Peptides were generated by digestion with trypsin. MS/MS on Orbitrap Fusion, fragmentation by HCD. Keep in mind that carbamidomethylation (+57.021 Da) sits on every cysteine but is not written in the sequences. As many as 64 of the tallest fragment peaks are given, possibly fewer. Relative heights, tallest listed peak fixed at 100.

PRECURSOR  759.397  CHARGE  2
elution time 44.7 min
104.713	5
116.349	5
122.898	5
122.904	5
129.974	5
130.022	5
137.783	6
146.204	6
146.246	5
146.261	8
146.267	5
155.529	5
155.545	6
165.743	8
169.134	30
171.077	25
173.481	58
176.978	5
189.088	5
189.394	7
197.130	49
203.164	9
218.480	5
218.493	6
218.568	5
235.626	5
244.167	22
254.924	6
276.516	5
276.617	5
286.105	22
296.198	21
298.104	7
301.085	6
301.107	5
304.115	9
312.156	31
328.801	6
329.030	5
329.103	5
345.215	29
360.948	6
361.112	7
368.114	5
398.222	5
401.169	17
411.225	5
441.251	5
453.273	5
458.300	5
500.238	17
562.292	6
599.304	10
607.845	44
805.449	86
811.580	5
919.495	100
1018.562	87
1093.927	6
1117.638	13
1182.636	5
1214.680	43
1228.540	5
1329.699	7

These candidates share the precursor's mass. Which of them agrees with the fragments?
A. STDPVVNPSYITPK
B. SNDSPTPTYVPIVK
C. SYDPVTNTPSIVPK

A.

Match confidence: 0.99
Fragment matches:
919.495: y8
1018.562: y9
805.449: y7
197.130: internal PV
607.845: y11++
1214.680: y11
312.156: internal DPV
169.134: internal PV-CO
345.215: y3
171.077: b2-H2O
286.105: b3-H2O
244.167: y2
296.198: internal PVV
401.169: b4
500.238: b5
1117.638: y10
599.304: b6
304.115: b3
1329.699: y12
562.292: internal PSYIT
458.300: y4
411.225: internal DPVV
189.088: b2